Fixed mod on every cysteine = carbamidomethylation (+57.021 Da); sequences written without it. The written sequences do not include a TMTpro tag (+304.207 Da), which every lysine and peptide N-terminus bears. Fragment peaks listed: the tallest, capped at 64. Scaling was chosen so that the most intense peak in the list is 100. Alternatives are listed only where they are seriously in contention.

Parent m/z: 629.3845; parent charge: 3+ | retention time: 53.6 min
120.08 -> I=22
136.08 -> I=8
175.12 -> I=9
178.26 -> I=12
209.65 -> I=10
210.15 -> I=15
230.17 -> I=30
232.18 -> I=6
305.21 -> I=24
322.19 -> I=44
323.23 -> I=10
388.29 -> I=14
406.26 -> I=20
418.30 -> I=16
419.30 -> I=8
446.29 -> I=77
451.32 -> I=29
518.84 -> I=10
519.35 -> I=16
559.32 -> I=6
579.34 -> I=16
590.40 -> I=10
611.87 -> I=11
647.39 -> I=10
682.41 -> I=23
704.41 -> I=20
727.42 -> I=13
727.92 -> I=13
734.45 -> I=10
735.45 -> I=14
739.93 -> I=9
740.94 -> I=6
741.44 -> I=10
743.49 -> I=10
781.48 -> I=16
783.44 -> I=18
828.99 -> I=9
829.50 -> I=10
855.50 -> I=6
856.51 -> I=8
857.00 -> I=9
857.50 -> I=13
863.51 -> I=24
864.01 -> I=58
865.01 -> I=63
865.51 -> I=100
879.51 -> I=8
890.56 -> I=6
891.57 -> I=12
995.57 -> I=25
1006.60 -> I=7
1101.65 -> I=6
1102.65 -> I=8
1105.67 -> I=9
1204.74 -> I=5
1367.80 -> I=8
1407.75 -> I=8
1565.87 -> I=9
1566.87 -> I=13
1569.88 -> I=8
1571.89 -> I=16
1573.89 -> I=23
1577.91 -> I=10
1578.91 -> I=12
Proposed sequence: TIYVVDNGLRK
Posterior probability: 99%
Mods: only the fixed ones
Chemical formula: C73[13C]14H146N18[15N]4O23
Monoisotopic mass: 1885.1282 Da
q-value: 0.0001
Source protein: Protein unc-45 homolog B (Unc45b, Q8CGY6)
Position in protein: 320-330
Organism: Mus musculus
Neutral mass: 1885.132 Da
Residues whose order the peaks leave open: N7-R10
Ions assigned:
136.08 → imm. Y
305.21 → cleaved tag
406.26 → b1
446.29 → y5^2+
451.32 → y1
519.35 → b2
590.40 → y2-NH3
682.41 → b3
740.94 → y10^2+
741.44 → y10^2+ iso1
781.48 → b4
891.57 → y5
995.57 → b6
1006.60 → y6
1105.67 → y7
1204.74 → y8
1367.80 → y9

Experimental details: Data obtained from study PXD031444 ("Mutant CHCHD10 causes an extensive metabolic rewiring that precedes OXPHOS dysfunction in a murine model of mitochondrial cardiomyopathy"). The biological material was derived from Mus musculus. Peptides were generated by digestion with trypsin. The spectra come from Orbitrap Fusion Lumos, and fragmentation was by HCD.